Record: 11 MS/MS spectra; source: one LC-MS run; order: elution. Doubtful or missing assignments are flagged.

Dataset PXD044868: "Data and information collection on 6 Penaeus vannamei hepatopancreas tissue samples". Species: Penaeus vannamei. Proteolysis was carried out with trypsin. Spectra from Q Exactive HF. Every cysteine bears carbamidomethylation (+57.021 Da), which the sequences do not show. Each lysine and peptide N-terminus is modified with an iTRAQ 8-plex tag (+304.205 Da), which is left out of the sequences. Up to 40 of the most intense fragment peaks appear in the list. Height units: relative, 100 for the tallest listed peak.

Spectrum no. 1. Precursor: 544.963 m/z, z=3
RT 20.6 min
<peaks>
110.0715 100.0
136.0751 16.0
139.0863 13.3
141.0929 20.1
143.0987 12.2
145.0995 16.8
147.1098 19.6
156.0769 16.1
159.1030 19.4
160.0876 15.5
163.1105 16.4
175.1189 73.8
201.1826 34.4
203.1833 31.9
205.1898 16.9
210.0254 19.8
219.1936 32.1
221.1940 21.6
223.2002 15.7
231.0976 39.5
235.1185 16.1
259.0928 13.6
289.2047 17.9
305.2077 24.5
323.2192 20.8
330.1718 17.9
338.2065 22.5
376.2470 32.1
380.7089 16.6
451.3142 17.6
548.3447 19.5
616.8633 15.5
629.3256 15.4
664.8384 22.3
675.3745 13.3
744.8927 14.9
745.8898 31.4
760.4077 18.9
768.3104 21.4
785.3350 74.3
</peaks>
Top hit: APAREESLYHR
Posterior probability: 0.60
Ion assignments:
  175.1189 y1
  629.3256 y10^2
  376.2470 b1
  110.0715 Imm-H
  136.0751 Imm-Y

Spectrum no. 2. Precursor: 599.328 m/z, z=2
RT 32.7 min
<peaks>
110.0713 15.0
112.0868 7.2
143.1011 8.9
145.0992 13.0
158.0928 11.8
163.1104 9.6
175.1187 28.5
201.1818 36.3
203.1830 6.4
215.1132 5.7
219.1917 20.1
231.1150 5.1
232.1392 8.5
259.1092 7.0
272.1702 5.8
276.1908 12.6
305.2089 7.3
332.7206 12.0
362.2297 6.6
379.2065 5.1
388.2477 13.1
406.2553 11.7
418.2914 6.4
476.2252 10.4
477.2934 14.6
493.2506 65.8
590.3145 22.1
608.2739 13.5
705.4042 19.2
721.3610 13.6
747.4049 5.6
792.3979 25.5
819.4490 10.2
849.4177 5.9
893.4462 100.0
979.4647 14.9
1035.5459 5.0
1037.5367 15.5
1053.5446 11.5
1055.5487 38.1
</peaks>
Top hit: TALDNFGR
Posterior probability: 0.99
Molecular formula: C45[13C]7H84N15[15N]O16
Ion assignments:
  175.1187 y1
  232.1392 y2
  379.2065 y3
  493.2506 y4
  608.2739 y5
  721.3610 y6
  792.3979 y7
  406.2553 b1
  477.2934 b2
  705.4042 b4
  819.4490 b5
  158.0928 y1-17
  215.1132 y2-17
  476.2252 y4-17
  590.3145 p-18^2
  112.0868 Imm-R-17
  305.2089 whole tag

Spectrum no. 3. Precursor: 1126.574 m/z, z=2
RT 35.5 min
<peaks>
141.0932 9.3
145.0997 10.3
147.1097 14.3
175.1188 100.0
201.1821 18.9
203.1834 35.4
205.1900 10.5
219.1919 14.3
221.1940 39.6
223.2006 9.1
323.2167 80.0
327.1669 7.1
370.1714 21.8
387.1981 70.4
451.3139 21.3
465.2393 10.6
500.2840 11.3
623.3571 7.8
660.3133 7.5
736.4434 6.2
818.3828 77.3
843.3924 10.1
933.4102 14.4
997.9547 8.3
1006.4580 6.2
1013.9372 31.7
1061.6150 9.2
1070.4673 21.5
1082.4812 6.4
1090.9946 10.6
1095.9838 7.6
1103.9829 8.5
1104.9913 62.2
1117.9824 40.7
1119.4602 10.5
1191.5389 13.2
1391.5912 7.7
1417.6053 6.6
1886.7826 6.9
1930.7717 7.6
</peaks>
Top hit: CASGYYGQPEVLGDK
Posterior probability: 0.90
Molecular formula: C85[13C]14H154N24[15N]2O31S; Source protein: Laminin subunit alpha (C7M84_002668, A0A423TQC0)
Ion assignments:
  451.3139 y1
  623.3571 y3
  736.4434 y4
  1061.6150 y7
  465.2393 b1
  843.3924 b5
  1006.4580 b6
  1191.5389 b8
  1417.6053 b10

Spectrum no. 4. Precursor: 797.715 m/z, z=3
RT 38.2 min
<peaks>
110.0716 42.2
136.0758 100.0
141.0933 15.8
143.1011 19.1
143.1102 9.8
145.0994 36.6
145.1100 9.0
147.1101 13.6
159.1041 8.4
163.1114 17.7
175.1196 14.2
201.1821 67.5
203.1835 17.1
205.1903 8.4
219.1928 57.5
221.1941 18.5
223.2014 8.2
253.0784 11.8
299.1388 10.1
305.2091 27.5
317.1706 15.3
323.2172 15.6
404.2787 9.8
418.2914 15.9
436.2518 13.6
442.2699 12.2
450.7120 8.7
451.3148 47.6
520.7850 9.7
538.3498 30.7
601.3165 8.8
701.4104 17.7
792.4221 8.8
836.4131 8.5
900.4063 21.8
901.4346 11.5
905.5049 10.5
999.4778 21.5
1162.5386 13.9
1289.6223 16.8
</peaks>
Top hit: TMSM(ox)EVYYSDYYSK
Posterior probability: 0.50
Could also be: TM(ox)SMEVYYSDYYSK, 0.40
Source protein: protein-glutamine gamma-glutamyltransferase (A8QL63)
Ion assignments for the leading candidate:
  451.3148 y1
  538.3498 y2
  701.4104 y3
  900.4063 b5
  999.4778 b6
  1162.5386 b7
  836.4131 b5-64
  136.0758 Imm-Y
  305.2091 whole tag

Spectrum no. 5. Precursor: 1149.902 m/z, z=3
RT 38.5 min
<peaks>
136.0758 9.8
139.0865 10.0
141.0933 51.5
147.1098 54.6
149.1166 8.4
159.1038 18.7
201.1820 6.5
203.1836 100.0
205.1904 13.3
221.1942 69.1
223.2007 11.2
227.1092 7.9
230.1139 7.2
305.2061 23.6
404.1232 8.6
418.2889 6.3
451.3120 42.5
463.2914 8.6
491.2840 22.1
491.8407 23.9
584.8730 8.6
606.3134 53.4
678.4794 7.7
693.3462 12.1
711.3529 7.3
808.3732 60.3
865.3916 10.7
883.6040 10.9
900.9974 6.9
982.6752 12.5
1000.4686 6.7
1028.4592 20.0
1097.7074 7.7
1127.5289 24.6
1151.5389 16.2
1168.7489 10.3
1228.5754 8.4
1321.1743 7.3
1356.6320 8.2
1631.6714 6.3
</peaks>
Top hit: WDSNGYVTQCDQSGTFEADVKK
Posterior probability: 0.90
Molecular formula: C129[13C]21H231N38[15N]3O49S; Source protein: GH5 family protein GH5E (C7M84_015683, A0A423SQ44)
Ion assignments:
  451.3120 y1
  883.6040 y2
  982.6752 y3
  491.8407 y3^2
  1097.7074 y4
  1168.7489 y5
  584.8730 y5^2
  1321.1743 y18^2
  491.2840 b1
  606.3134 b2
  693.3462 b3
  900.9974 y11-17^2
  463.2914 a1
  136.0758 Imm-Y

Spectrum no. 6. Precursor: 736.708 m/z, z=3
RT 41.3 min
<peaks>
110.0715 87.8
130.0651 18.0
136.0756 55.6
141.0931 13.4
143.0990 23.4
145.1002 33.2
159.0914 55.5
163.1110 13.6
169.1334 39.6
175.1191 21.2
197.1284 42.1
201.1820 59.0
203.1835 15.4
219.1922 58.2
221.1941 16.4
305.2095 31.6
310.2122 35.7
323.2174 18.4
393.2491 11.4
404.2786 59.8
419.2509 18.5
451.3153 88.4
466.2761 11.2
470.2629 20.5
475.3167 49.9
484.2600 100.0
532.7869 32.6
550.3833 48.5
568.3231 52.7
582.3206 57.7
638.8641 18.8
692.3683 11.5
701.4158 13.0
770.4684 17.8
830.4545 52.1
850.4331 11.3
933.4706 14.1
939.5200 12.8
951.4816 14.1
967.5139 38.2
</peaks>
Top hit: NSWGTTWGDEGYVK
Posterior probability: 0.99
Molecular formula: C86[13C]14H146N24[15N]2O30; Source protein: Cathepsin L (C7M84_020038, A0A423SD78)
Ion assignments:
  451.3153 y1
  550.3833 y2
  770.4684 y4
  419.2509 b1
  692.3683 b3
  850.4331 b5
  951.4816 b6
  933.4706 b6-18
  136.0756 Imm-Y
  159.0914 Imm-W
  305.2095 whole tag

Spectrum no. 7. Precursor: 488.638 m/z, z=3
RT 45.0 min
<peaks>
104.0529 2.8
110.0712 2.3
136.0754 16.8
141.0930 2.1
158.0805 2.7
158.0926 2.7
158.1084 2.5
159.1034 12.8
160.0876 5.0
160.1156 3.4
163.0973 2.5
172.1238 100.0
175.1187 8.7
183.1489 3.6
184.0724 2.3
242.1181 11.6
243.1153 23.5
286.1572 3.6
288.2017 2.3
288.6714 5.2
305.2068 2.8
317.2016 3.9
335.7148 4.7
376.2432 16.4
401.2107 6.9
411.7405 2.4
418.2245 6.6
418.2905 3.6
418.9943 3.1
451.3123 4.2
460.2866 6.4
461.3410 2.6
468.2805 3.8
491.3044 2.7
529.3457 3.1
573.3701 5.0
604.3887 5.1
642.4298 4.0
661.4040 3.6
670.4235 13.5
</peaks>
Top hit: RDFVLLQLR
Posterior probability: 0.90
Molecular formula: C60[13C]7H114N19[15N]O16; Source protein: Putative laminin A chain (C7M84_011963, A0A423T016)
Ion assignments:
  175.1187 y1
  288.2017 y2
  529.3457 y4
  642.4298 y5
  288.6714 b2^2
  411.7405 b4^2
  468.2805 b5^2
  158.0926 y1-17

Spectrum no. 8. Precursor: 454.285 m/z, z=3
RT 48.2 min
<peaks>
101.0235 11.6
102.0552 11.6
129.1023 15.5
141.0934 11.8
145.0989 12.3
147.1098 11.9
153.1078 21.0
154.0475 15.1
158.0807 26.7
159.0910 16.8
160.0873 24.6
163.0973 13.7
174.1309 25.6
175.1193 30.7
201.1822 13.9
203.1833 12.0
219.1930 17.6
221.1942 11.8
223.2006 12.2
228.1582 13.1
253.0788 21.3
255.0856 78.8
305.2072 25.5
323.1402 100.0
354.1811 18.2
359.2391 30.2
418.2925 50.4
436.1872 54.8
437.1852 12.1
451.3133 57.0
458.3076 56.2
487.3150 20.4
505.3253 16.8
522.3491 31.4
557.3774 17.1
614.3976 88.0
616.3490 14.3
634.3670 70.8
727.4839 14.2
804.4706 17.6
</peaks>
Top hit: ISEIGVVALR
Posterior probability: 0.99
Molecular formula: C54[13C]7H109N16[15N]O17; Source protein: Putative carboxypeptidase A1-like (C7M84_005109, A0A3R7QEK8)
Ion assignments:
  175.1193 y1
  359.2391 y3
  458.3076 y4
  557.3774 y5
  614.3976 y6
  727.4839 y7
  418.2925 b1
  505.3253 b2
  634.3670 b3
  804.4706 b5
  487.3150 b2-18
  616.3490 b3-18
  102.0552 Imm-E

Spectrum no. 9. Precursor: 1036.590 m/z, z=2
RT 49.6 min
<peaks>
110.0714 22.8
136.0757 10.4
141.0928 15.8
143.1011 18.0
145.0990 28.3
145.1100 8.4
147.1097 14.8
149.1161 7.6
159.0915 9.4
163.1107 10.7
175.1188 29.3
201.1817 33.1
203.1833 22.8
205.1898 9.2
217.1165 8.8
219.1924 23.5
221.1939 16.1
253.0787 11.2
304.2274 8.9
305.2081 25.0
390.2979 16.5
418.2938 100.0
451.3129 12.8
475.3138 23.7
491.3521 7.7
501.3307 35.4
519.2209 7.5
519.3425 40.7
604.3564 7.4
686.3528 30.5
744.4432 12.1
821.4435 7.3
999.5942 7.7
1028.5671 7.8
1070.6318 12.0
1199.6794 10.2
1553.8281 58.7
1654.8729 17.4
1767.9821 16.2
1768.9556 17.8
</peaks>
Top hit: LTPQEEAAALGVNISVR
Posterior probability: 0.90
Molecular formula: C83[13C]7H154N25[15N]O29; Source protein: Putative SAP domain-containing ribonucleoprotein (C7M84_025451, A0A423TY70)
Ion assignments:
  175.1188 y1
  999.5942 y10
  1070.6318 y11
  1199.6794 y12
  1553.8281 y15
  1654.8729 y16
  418.2938 b1
  519.3425 b2
  501.3307 b2-18
  390.2979 a1
  491.3521 a2

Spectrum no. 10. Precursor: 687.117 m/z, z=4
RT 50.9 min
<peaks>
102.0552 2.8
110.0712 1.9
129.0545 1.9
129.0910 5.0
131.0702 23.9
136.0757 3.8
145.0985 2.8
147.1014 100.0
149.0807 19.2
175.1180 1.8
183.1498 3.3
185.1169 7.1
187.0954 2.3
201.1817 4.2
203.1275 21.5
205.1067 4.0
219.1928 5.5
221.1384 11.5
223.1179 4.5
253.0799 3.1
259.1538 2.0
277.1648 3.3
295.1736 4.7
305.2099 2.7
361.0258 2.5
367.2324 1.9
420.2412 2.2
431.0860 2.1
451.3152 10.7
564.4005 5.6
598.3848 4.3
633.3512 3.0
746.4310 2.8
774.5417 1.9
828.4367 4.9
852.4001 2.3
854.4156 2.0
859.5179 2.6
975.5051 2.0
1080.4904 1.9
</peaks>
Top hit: NVDLLSEM(ox)VQDYDEPILK
Posterior probability: 0.90
Molecular formula: C107[13C]14H197N27[15N]2O40S; Source protein: Nucleosome assembly protein 1-like 4 (C7M84_011268, A0A423T1L6)
Ion assignments:
  451.3152 y1
  564.4005 y2
  774.5417 y4
  633.3512 b3
  746.4310 b4
  859.5179 b5
  102.0552 Imm-E
  136.0757 Imm-Y
  305.2099 whole tag

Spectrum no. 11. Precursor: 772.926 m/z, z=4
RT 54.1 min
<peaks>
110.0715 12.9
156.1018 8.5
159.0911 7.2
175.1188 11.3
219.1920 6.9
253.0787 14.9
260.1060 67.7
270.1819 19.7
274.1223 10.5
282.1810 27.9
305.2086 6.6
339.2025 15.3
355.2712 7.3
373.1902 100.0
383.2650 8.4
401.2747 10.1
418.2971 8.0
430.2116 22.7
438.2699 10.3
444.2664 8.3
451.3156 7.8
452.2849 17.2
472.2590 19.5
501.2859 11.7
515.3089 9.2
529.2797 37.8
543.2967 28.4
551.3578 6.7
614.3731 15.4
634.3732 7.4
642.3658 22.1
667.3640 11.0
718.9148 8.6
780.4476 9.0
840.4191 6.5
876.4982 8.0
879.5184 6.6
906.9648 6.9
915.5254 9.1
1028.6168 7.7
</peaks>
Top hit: DTIIELTSVSGWRPLPPSLTSEETR
Posterior probability: 0.60
Ion assignments:
  175.1188 y1
  906.9648 y16^2
  634.3732 b3
  876.4982 b5
  159.0911 Imm-W